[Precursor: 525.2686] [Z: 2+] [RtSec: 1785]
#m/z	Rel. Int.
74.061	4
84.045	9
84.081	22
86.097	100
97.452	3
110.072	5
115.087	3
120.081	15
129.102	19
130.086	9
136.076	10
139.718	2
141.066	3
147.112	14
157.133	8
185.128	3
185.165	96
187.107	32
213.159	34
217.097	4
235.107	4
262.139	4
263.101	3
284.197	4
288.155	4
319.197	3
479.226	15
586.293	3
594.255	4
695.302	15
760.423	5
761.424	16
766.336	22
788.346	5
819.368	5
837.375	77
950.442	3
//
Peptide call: VIAATDC(cam)TAK, probability 99%
Modified residues: carbamidomethylation on C7
Molecular formula: C43H76N12O16S
Calculated monoisotopic mass: 1048.5223 Da
Error: +0.3 ppm
Share of listed intensity explained: 77%
Bonds covered: 7 of 9
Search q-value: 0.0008
Precursor neutral mass: 1048.523 Da
Assignments: imm. T (74.06); imm. K-NH3 (84.08); imm. L/I (86.10); y1-H2O (129.10); y1-NH3 (130.09); y1 (147.11); IA-CO internal (157.13); IA internal (185.13); a2 (185.17); b2 (213.16); b3 (284.20); y3 (319.20); y4 (479.23); y5 (594.26); y6 (695.30); y7 (766.34); y8-H2O (819.37); y8 (837.38)

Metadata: The proteins were cleaved with trypsin. Source instrument: Q Exactive Plus.